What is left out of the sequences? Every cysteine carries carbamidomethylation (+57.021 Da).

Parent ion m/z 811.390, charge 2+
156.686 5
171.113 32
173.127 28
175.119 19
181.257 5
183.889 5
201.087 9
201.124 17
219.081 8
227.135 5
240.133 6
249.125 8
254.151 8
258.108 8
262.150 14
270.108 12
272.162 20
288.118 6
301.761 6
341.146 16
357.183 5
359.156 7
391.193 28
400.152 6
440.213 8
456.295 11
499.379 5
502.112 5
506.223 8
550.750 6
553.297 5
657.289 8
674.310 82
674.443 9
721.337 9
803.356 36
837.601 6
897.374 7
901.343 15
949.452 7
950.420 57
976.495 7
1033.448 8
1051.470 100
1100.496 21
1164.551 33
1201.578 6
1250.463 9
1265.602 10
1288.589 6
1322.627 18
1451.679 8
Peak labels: b(2) (171.113) | y(1) (175.119) | internal-AE (201.087) | internal-TF (249.125) | internal-AEG (258.108) | y(2) (262.150) | internal-EGT-H2O (270.108) | a(3) (272.162) | internal-EGT (288.118) | b(4) (357.183) | internal-AEGT (359.156) | y(3) (391.193) | b(5)-H2O (440.213) | y(4) (506.223) | b(6)-H2O (553.297) | y(6)-NH3 (657.289) | y(6) (674.310) | y(7) (803.356) | y(8) (950.420) | y(9)-H2O (1033.448) | y(9) (1051.470) | y(10) (1164.551) | y(11) (1265.602) | y(12) (1322.627) | y(13) (1451.679)
Peptide: VAEGTLTFEPADESR
Probability correct: 0.99
Mods: none | Calculated mass: 1620.7631 Da | Intensity explained: 69% | Source protein: Large ribosomal subunit protein uL6 (rplF, Q1LI52) | Residues: 45-59 | Precursor neutral mass: 1620.765 Da | Cleavage: one end was not made by the enzyme | Order taken from the database: V1-A2, P10-A11

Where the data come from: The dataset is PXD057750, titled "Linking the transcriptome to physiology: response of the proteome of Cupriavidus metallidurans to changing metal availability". The sample was sourced from Cupriavidus metallidurans CH34. Cupriavidus metallidurans CH34 and its plasmid-free derivative AE104 were challenged with a toxic metal mix or starved of metals with EDTA and compared with untreated controls. Label-free bottom-up proteomics measured the proteome changes after 3 hours (1.5 cell duplications), in soluble and membrane fractions. Sample details: medium: Tris-buffered mineral salt medium with sodium gluconate. Digestion: trypsin. Acquisition details: instrument Orbitrap Exploris 480, fragmentation HCD.